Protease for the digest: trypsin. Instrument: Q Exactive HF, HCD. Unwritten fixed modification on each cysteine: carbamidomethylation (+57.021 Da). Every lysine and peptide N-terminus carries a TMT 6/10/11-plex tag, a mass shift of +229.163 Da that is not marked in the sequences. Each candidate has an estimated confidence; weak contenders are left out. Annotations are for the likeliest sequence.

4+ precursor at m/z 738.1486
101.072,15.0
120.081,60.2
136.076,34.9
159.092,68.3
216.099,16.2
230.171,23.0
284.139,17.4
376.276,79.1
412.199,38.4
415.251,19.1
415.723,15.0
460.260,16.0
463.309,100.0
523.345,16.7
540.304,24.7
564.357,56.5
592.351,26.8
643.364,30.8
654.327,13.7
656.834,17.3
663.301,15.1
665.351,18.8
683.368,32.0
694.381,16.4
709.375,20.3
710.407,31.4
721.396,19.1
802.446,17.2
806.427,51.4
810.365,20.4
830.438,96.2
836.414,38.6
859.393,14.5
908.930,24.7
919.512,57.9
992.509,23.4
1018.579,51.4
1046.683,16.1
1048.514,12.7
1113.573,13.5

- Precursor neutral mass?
  It is 2948.565 Da, since (m/z − 1.00728) × 4 gives that value.

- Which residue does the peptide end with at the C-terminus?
  That is lysine (K).

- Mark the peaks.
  {"immonium Q": 101.072, "immonium Y": 136.076, "immonium W": 159.092, "int(SQ)": 216.099, "whole tag": 230.171, "y(1)": 376.276, "y(2)": 463.309, "y(3)": 592.351, "b(4)": 643.364, "y(11)^2+": 709.375, "y(4)": 721.396, "b(5)": 806.427, "y(5)": 836.414, "b(6)": 919.512, "y(7)": 992.509, "b(7)": 1018.579}

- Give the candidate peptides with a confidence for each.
  1. GNEIYLVWSQLPSLQGVDEESK (99%)

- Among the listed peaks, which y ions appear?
  y1, y2, y3, y4, y5, y7 and y11.